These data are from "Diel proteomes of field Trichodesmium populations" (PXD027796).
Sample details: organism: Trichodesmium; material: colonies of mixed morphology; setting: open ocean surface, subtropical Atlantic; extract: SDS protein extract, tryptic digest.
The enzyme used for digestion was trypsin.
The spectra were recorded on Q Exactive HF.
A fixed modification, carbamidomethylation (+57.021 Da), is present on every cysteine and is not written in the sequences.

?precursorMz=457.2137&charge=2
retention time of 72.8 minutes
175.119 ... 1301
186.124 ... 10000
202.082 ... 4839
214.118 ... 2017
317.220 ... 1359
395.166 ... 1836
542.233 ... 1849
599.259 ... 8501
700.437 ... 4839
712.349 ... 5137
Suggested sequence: SNLGFGM[+31.9898]R
Conf.: toss-up
Close rivals: SNIGFGM[+31.9898]R (toss-up)
I/L variants: identical fragment masses.
Precursor neutral mass: 912.413 Da
Fragment ions, assuming the first:
ion	m/z
y1	175.119
b2	202.082
y3	395.166
y4	542.233
y5	599.259
y6	712.349